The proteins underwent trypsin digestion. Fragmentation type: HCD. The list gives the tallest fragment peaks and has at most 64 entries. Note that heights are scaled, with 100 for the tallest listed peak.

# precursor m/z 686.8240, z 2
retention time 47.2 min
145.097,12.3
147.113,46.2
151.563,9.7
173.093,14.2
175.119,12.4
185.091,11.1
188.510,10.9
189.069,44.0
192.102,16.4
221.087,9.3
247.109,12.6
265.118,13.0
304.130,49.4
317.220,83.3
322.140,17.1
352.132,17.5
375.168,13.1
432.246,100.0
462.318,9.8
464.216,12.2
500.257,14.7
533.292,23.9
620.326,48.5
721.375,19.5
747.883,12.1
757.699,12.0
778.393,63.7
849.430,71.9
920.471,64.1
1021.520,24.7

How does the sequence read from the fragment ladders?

The precursor has m/z 686.8240 and charge 2+, which gives a neutral mass of 1371.633 Da.

Take water plus a proton (19.018) as the start and read the y series from the C-terminus:
y1 147.113: +128.095 = K
y3 317.220: +170.107 = a mass that would fit A + V, or G + L/I
y4 432.246: +115.026 = a gap consistent with D
y5 533.292: +101.046 = T
y6 620.326: +87.034 = S
y7 721.375: +101.049 = T
y8 778.393: +57.018 = G
y9 849.430: +71.037 = A
y10 920.471: +71.041 = A
y11 1021.520: +101.049 = T
Whole peptide (MH+) minus the last y ion: 351.12 = an unresolved gap

Series: b; read from: N-terminus; start: a proton (1.007):
b2 189.069: +188.062 = a mass that would fit G + M, or S + T
b3 352.132: +163.063 = Y

Result: <gap 188.062>YTAAGTST<gap 115.026><gap 170.107>K, incomplete where a mass is shown.

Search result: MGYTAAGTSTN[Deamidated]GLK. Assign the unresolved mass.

188.062: MG, 188.062 by calculation
115.026: N[Deamidated], 115.027 by calculation
170.107: GL, 170.106 by calculation
The peptide's calculated mass is 1371.634 Da.

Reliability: 99%
Assignments: 145.097 = internal-TA-CO; 147.113 = y1; 173.093 = internal-TA; 189.069 = b2; 247.109 = internal-YT-H2O; 265.118 = internal-YT; 304.130 = internal-GYT-H2O; 317.220 = y3; 322.140 = internal-GYT; 352.132 = b3; 432.246 = y4; 533.292 = y5; 620.326 = y6; 721.375 = y7; 778.393 = y8; 849.430 = y9; 920.471 = y10; 1021.520 = y11